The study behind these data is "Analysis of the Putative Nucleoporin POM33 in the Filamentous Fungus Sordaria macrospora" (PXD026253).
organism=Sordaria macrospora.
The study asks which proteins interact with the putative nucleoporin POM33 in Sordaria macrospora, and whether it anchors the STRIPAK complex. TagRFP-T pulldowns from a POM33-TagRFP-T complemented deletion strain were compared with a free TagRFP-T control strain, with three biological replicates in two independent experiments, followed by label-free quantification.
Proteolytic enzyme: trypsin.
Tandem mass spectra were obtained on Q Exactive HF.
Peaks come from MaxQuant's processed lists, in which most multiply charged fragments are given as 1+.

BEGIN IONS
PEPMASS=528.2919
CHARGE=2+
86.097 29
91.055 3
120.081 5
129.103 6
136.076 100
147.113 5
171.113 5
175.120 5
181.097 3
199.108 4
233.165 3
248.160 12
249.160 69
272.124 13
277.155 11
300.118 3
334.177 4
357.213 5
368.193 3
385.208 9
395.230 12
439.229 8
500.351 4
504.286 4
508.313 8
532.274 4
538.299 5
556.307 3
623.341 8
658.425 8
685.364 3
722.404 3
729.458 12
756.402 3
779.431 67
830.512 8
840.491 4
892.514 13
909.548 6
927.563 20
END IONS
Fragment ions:
  136.076 imm(Y)
  249.160 a2
  779.431 y7
  86.097 imm(L/I)
  892.514 y8
  272.124 internal GVD
  395.230 y3
  248.160 y2
  277.155 b2
  385.208 internal LGVD
  623.341 y5
  508.313 y4
  129.103 y1-H2O
  171.113 internal LG
  147.113 y1
  120.081 imm(F)
  334.177 b3
  722.404 y6
Potential peptides:
1) YLGVDLFTK | very high
Precursor error: -0.6 ppm; Matched intensity: 76%; Organism: Sordaria macrospora; Order not fixed by the main ion series: none